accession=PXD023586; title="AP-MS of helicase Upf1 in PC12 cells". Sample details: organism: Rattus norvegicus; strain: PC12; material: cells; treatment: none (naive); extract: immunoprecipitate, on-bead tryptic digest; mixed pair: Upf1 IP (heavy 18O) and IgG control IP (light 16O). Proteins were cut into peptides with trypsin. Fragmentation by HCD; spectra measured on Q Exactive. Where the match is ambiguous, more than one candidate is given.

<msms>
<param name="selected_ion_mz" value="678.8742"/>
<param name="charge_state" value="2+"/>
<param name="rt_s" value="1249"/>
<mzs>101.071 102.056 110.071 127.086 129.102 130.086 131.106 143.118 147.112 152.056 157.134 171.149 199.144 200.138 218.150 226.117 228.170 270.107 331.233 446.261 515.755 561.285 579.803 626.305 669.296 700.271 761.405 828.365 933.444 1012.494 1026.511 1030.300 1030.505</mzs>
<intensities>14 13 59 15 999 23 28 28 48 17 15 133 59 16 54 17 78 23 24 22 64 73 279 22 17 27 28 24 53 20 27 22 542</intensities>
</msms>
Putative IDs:
#1 VVKPGDTVN[Deamidated]DIAK (99%)
Residues the ladder does not order: G5-D6, T7-V8
Assigned peaks:
- 129.10: y1-H2O
- 130.09: y1-NH3
- 147.11: y1
- 171.15: a2
- 199.14: b2
- 200.14: y2-H2O
- 218.15: y2
- 228.17: internal-VK
- 270.11: internal-PGD
- 331.23: y3
- 446.26: y4
- 515.76: y10 2+
- 561.29: y5
- 579.80: y11 2+
- 761.41: y7
- 933.44: y9
- 1012.49: y10-H2O
- 1026.51: b10
- 1030.51: y10